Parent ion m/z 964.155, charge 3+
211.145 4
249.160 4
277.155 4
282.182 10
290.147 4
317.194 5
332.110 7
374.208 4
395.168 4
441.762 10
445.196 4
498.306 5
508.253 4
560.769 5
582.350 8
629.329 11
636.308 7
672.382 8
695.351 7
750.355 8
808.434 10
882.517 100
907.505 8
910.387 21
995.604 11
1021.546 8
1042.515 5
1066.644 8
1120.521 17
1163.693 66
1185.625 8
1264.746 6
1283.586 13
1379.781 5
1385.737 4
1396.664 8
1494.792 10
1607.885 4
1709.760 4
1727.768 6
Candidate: AAHDLQNC(cam)PLYIDDTPALPINQLAAR (prob. 0.99)
Mods: carbamidomethylation on C8 | Molecular formula: C126H200N36O40S | Theoretical neutral mass: 2889.4443 Da | Backbone bonds with an ion: 16 of 25 | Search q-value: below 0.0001 | Source protein: Replicative DNA helicase (Pden_4469, A1BAI9) | Observed mass: 2889.443 Da | Order taken from the database: A1-D4, P9-L10, P19-I20, N21-L23, A24-R26
Annotated peaks:
m/z 211.145: int. PL
m/z 249.160: int. LY-28
m/z 277.155: int. LY
m/z 282.182: int. PAL
m/z 317.194: y3
m/z 332.110: int. DDT
m/z 374.208: int. PLY
m/z 395.168: b4
m/z 441.762: y8^2
m/z 445.196: int. IDDT
m/z 498.306: y9^2
m/z 508.253: b5
m/z 560.769: b10^2
m/z 582.350: y11^2
m/z 636.308: b6
m/z 672.382: y6
m/z 750.355: b7
m/z 882.517: y8
m/z 910.387: b8
m/z 995.604: y9
m/z 1066.644: y10
m/z 1120.521: b10
m/z 1163.693: y11
m/z 1264.746: y12
m/z 1283.586: b11
m/z 1379.781: y13
m/z 1396.664: b12
m/z 1494.792: y14
m/z 1607.885: y15
m/z 1709.760: b15-18
m/z 1727.768: b15
Probably mixed in: LHASAGSALVNPSYYELYADDAYTVGNSGLKPEINR, charge 4, m/z 964.73; its peaks: b8 695.351, b9 808.434, b10 907.505, b11 1021.546

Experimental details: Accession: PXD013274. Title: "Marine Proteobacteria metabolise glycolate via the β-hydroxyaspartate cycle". Organism(s): Paracoccus denitrificans PD1222. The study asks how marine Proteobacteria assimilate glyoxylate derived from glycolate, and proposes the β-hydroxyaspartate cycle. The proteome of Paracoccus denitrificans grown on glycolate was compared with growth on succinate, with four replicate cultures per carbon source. Recorded for this sample: strain: PD1222; material: cells; time: mid-exponential phase; extract: SDS lysate, tryptic peptides (SP3). Digestion protease: trypsin. The experiment used Q Exactive as its mass spectrometer.